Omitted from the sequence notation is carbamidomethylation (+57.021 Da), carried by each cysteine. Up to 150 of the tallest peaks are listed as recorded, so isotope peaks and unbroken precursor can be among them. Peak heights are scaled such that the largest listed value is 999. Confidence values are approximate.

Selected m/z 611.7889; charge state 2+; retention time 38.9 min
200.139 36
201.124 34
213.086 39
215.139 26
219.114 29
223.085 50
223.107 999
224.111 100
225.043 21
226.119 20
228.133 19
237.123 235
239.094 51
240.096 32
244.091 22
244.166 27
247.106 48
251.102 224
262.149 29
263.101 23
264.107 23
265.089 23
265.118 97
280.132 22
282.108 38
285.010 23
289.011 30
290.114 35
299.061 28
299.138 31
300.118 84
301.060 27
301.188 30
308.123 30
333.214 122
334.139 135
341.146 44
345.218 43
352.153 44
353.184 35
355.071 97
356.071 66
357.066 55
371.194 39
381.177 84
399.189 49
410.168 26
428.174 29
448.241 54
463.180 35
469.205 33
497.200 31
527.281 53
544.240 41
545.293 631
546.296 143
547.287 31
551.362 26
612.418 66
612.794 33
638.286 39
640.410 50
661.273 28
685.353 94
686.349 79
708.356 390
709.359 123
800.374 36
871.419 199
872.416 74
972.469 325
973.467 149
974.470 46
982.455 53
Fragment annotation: 333.21 y3 +SVK | 448.24 y4 +D | 545.29 y5 +P | 708.36 y6 +Y | 871.42 y7 +Y | 972.47 y8 +T | 251.10 b2 +SY | 352.15 b3 +T | 527.28 y5-H2O | 334.14 b3-H2O | 497.20 b4-H2O | 223.11 a2 | 213.09 internal PD | 237.12 internal YT-CO | 247.11 internal YT-H2O | 265.12 internal YT | 282.11 internal PDS-H2O | 300.12 internal PDS | 399.19 internal PDSV | 463.18 internal YPDS | 224.11 a2 iso1 | 546.30 y5 iso1 | 709.36 y6 iso1 | 872.42 y7 iso1 | 973.47 y8 iso1 | 974.47 y8 iso2
Candidate sequences: {"SYTYYPDSVK": "high"}
Modified residues: none
Chemical formula: C57H79N11O19
Calculated monoisotopic mass: 1221.5554 Da
Precursor neutral mass: 1221.563 Da
Specificity: one end was not made by the enzyme

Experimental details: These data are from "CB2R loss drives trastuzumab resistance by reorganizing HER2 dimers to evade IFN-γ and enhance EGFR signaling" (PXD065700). Origin (species): Homo sapiens. The digesting enzyme was trypsin. Fragmentation by HCD; spectra measured on Q Exactive.